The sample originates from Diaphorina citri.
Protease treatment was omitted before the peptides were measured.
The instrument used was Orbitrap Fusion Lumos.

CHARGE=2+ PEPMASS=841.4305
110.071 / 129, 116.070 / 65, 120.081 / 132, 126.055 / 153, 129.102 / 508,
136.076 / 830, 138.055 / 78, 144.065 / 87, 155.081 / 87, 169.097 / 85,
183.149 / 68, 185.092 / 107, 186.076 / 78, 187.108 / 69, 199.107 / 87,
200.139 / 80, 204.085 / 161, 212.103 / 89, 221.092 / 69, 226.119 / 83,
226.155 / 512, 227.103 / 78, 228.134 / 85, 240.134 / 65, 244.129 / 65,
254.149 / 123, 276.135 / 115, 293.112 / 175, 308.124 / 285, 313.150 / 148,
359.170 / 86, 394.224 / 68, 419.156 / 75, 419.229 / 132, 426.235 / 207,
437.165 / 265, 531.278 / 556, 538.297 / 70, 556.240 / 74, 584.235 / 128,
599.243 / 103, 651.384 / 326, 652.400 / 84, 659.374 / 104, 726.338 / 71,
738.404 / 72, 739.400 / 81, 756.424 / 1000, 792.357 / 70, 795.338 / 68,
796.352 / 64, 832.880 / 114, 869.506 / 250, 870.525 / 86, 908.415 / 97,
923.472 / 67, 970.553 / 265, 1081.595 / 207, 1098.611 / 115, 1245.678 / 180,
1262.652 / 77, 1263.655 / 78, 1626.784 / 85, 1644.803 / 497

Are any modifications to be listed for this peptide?
No.

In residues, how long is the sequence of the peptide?
The peptide is 15 residues long.

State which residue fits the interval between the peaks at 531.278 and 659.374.
Subtraction gives 128.096, which matches the residue mass of lysine (K) (128.095).

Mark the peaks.
531.278 -> y5, 659.374 -> y6 +K, 756.424 -> y7 +P, 869.506 -> y8 +L, 970.553 -> y9 +T, 1098.611 -> y10 +Q, 1245.678 -> y11 +F, 308.124 -> b3 +SGY, 437.165 -> b4 +E, 584.235 -> b5 +F, 738.404 -> y7-H2O, 739.400 -> y7-NH3, 1081.595 -> y10-NH3, 419.156 -> b4-H2O, 795.338 -> b7-H2O, 908.415 -> b8-H2O, 556.240 -> a5, 199.107 -> int(PT), 200.139 -> int(NL-CO), 221.092 -> int(GY), 226.155 -> int(PK), 228.134 -> int(NL), 276.135 -> int(FQ), 293.112 -> int(YE), 313.150 -> int(PTN), 426.235 -> int(PTNL), 538.297 -> int(PKPTN), 651.384 -> int(PKPTNL), 120.081 -> F immonium, 136.076 -> Y immonium

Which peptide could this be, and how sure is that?
SGYEFQTLPKPTNLS
Reliability: confident, 99%

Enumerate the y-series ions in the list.
y5, y6, y7, y8, y9, y10 and y11.

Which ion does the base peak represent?
The peak at m/z 756.424 is assigned to y7, which represents the last 7 residues (PKPTNLS), charge 1+.